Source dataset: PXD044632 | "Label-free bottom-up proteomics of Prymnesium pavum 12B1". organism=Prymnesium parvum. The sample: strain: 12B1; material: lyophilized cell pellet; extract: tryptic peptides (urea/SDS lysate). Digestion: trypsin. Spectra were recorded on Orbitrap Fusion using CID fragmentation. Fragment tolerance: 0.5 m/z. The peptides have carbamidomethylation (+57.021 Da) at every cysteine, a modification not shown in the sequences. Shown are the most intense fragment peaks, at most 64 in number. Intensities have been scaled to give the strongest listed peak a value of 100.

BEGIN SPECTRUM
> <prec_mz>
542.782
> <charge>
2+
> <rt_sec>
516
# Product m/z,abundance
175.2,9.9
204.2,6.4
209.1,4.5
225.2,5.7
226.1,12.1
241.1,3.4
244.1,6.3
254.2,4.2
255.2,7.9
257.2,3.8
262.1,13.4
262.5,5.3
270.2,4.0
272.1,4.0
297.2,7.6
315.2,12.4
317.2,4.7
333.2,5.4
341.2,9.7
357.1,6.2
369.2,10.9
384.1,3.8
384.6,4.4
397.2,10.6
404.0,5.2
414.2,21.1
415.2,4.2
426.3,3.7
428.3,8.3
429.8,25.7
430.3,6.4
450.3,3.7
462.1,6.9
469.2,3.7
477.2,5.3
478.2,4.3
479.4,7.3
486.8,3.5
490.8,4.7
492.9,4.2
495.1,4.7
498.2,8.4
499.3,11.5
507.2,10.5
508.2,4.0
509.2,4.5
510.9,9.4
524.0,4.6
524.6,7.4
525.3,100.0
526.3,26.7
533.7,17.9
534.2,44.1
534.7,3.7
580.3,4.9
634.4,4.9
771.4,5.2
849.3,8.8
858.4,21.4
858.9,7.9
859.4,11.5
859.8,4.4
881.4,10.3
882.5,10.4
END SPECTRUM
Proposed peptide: IISHETAEGK
Probability: 99%
Alternatives: none found
Elemental formula: C46H77N13O17; Bond coverage: 7 of 9; From protein: ABM domain-containing protein (AB1Y20_012205, A0AB34IPX2); Protein positions: 87-96; Species: Prymnesium parvum; Measured neutral mass: 1083.549 Da; Order not fixed by the main ion series: G9-K10
Matched peaks: 204.2 = y2, 333.2 = y3, 634.4 = y6, 771.4 = y7, 858.4 = y8, 429.8 = y8++, 580.3 = b5, 341.2 = b6++, 881.4 = b8, 315.2 = y3-H2O, 209.1 = b2-H2O, 534.2 = precursor-H2O++